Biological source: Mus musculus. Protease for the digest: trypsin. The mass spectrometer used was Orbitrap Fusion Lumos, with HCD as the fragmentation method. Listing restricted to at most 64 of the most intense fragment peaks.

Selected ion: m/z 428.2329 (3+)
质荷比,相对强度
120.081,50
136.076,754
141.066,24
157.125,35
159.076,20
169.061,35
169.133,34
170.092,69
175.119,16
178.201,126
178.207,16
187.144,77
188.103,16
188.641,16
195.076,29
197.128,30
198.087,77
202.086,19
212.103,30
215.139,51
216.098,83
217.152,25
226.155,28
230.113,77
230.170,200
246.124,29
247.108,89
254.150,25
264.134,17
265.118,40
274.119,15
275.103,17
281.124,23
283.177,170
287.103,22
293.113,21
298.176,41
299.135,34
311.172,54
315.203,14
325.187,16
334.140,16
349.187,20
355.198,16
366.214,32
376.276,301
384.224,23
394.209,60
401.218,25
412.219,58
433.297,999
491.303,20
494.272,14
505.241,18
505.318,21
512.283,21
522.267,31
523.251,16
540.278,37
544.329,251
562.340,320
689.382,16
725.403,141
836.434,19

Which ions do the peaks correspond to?
imm(Y) (136.08) | GT-H2O internal (141.07) | GT internal (159.08) | TL-CO internal (187.14) | a3 (188.10) | y1²⁺ (188.64) | TL-H2O internal (197.13) | b3-H2O (198.09) | TQ-H2O internal (212.10) | TL internal (215.14) | b3 (216.10) | y2²⁺ (217.15) | TQ internal (230.11) | whole tag (230.17) | YE-CO internal (265.12) | YE-H2O internal (275.10) | YE internal (293.11) | b4-H2O (311.17) | y1 (376.28) | b5-H2O (412.22) | y2 (433.30) | b6-H2O (540.28) | y3-H2O (544.33) | y3 (562.34) | y4 (725.40) | y5-NH3 (836.43)

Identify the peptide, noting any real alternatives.
* GGTLTQYEGK[TMT6plex]: 0.99

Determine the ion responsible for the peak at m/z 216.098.
The peak at m/z 216.098 is b3: the first 3 residues (GGT), charge 1+.

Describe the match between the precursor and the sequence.
Computed m/z 428.2329, giving +0.1 ppm error.

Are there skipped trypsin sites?
No, none.

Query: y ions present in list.
y1, y2, y3 and y4.